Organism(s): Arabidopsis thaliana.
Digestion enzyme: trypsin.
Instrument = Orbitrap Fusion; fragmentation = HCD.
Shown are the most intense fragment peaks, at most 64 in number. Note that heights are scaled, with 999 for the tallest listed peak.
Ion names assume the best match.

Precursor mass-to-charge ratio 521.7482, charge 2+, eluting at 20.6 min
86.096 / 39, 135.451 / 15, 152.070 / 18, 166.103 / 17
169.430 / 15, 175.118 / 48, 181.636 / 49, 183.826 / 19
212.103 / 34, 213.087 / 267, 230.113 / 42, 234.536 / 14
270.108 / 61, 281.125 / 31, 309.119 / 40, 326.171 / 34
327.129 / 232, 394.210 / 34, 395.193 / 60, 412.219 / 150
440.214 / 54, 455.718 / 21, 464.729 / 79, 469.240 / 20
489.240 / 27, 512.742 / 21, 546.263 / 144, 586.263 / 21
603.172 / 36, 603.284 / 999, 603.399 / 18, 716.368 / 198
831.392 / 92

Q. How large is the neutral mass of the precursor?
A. 1041.482 Da, obtained as 2 × (m/z − 1.00728).

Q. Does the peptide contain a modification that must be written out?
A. The answer is no.

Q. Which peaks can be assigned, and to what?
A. 175.118 [y1 +R], 489.240 [y5], 546.263 [y6 +G], 603.284 [y7 +G], 716.368 [y8 +I], 831.392 [y9 +D], 464.729 [y10++ +P], 212.103 [b3 +GGP], 327.129 [b4 +D], 440.214 [b5 +I], 586.263 [y7-NH3], 455.718 [y10-H2O++], 309.119 [b4-H2O], 412.219 [a5], 512.742 [precursor-H2O++], 213.087 [int. PD], 270.108 [int. GPD], 326.171 [int. PDI], 86.096 [immonium L/I]

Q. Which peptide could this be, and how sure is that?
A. GGPDIGGGGAER
Chance of being right: 99%
Alternatives: none

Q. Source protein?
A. Probable inactive ATP-dependent zinc metalloprotease FTSHI 4, chloroplastic (FTSHI4, F4KF14), residues 425 to 436 (not unique: other genes encoding it, 3).

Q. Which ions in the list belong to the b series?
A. b3, b4 and b5.